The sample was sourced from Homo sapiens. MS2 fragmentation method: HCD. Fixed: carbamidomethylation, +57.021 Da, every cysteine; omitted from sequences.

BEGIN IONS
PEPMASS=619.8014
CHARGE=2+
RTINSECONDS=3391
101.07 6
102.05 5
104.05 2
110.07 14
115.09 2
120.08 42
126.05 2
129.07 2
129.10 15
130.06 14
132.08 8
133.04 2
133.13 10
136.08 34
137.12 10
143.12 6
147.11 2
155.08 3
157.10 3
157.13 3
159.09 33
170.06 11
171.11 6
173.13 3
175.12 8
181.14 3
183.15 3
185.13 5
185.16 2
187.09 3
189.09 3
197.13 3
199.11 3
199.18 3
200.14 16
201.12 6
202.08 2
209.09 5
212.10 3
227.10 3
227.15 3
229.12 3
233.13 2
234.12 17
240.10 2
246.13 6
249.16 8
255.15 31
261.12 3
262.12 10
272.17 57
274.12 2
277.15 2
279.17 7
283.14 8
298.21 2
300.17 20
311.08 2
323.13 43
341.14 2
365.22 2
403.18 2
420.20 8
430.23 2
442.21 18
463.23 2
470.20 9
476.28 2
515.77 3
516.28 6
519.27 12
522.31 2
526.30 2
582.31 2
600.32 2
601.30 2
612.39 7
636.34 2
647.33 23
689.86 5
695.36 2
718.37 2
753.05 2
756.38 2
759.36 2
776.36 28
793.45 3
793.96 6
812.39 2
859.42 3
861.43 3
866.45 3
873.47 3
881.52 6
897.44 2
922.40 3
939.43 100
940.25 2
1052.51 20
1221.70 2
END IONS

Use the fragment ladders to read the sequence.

The precursor at m/z 619.8014 with charge 2+ has a neutral mass of 1237.588 Da.

y fragments, read from the C-terminus, starting with one water and one proton (19.018):
y1 175.12: +156.10 = R
y3 420.20: +245.08 = perhaps M + N (order unknown)
y4 519.27: +99.07 = V
y5 647.33: +128.06 = Q
y6 776.36: +129.03 = E
y7 939.43: +163.07 = Y
y8 1052.51: +113.08 = L/I
From the final y ion to the whole peptide (MH+): 186.09 = W

b ions, from the N-terminus, starting at a proton (1.007):
b2 300.17: +299.16 = perhaps L/I + W (order unknown)
b3 463.23: +163.06 = Y

Sequence with mass gaps: WLYEQV<245.08>R. L stands for leucine or isoleucine, which have the same mass.

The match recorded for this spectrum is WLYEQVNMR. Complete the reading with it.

- NM: calculated 245.083, observed 245.08
Calculated mass 1237.591 Da; observed 1237.588 Da.

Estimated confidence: 0.99
Annotated peaks: 101.07 [imm. Q]; 102.05 [imm. E]; 104.05 [imm. M]; 136.08 [imm. Y]; 159.09 [imm. W]; 175.12 [y(1)]; 249.16 [int. LY-CO]; 272.17 [a(2)]; 277.15 [int. LY]; 300.17 [b(2)]; 403.18 [y(3)-NH3]; 420.20 [y(3)]; 463.23 [b(3)]; 519.27 [y(4)]; 647.33 [y(5)]; 776.36 [y(6)]; 922.40 [y(7)-NH3]; 939.43 [y(7)]; 1052.51 [y(8)]